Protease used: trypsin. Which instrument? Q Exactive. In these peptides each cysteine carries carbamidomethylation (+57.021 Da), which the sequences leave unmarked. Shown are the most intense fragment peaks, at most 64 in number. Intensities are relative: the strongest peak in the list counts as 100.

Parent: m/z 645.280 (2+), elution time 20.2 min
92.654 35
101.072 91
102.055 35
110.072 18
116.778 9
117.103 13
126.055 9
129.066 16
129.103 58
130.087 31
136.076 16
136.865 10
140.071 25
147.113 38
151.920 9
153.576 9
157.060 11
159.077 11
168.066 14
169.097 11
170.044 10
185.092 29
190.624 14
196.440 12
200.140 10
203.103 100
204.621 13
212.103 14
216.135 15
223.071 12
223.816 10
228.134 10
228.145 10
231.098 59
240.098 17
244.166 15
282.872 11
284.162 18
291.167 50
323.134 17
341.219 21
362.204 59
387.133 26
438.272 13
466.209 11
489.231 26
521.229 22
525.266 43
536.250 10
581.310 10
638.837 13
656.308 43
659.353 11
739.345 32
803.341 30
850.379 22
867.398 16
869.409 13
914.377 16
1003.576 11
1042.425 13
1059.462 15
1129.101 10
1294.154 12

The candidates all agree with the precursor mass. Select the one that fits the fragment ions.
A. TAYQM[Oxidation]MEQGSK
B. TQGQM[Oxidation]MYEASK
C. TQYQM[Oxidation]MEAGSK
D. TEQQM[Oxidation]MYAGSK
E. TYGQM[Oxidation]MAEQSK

D, i.e. TEQQM[Oxidation]MYAGSK.

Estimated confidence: 99%
Identified fragments:
y1 147.113
y3 291.167
y4 362.204
y5 525.266
y6 656.308
y7 803.341
y8^2 466.209
y9 1059.462
b2 231.098
y1-H2O 129.103
y1-NH3 130.087
y2-H2O 216.135
y7-CH4SO 739.345
y8-NH3 914.377
y9-NH3 1042.425
y9-H2O^2 521.229
a2 203.103
immonium Q 101.072
immonium E 102.055
immonium Y 136.076